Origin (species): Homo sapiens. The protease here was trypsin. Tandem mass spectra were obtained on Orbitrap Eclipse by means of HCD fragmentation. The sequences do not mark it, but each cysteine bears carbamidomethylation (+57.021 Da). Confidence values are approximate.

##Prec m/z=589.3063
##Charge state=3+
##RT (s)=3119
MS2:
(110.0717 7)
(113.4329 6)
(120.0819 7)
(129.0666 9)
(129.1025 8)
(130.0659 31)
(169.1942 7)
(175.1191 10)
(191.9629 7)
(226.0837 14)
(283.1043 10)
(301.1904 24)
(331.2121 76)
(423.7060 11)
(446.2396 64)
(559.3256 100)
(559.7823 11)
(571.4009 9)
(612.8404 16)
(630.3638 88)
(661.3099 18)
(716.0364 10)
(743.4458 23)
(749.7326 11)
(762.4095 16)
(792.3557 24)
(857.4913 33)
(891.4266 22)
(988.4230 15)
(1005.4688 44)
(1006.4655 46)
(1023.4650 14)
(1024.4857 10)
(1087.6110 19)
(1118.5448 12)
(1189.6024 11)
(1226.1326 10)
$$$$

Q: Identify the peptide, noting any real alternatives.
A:
1) ENGQLHMVNLALDGVR	0.99

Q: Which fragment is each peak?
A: 175.1191 is y1, 331.2121 is y3, 446.2396 is y4, 559.3256 is y5, 630.3638 is y6, 743.4458 is y7, 857.4913 is y8, 1087.6110 is y10, 612.8404 is y11++, 1023.4650 is b9, 226.0837 is b2-H2O, 283.1043 is b3-H2O, 661.3099 is b6-H2O, 792.3557 is b7-H2O, 891.4266 is b8-H2O, 1005.4688 is b9-H2O, 1118.5448 is b10-H2O, 559.7823 is b10-H2O++, 1189.6024 is b11-H2O, 110.0717 is imm. H, 1006.4655 is b9-H2O 13C

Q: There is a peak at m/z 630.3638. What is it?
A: The peak at m/z 630.3638 belongs to y6, i.e. the last 6 residues (ALDGVR), charge 1+.